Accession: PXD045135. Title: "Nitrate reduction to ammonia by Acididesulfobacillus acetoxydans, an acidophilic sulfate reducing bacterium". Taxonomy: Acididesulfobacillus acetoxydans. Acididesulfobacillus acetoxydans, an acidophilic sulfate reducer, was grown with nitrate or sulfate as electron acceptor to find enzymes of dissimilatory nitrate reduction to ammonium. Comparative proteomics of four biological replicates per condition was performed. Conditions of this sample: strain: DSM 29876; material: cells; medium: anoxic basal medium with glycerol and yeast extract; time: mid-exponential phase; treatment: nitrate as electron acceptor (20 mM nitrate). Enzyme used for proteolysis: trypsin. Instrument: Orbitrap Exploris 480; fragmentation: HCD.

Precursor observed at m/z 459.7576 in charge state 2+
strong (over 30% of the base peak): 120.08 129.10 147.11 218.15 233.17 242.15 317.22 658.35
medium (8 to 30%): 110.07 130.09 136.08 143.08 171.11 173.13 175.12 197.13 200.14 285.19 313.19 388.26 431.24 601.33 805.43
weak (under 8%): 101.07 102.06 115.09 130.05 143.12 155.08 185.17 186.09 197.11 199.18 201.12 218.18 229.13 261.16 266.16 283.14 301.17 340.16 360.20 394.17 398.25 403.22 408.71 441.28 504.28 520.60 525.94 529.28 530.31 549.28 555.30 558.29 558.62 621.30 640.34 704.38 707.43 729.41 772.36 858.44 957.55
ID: LFGPGQATK, 95%
Modified residues: none
Calculated mass: 917.4971 Da
Precursor error: +3.9 ppm
Backbone bonds with an ion: 5 of 8
Protein: Glutamate N-acetyltransferase (DEACI_1152, A0A8S0W2B0)
Species: Acididesulfobacillus acetoxydans
Precursor neutral mass: 917.501 Da
Order taken from the database: G5-T8
Annotated peaks: y1 = 147.11, y5 = 504.28, y6 = 601.33, y6(2+) = 301.17, y7 = 658.35, y8 = 805.43, y8(2+) = 403.22, b2 = 261.16, y1-H2O = 129.10, y1-NH3 = 130.09, y7-H2O = 640.34, a2 = 233.17, internal-PGQ = 283.14, internal-GPGQ = 340.16, Imm-Q = 101.07, Imm-F = 120.08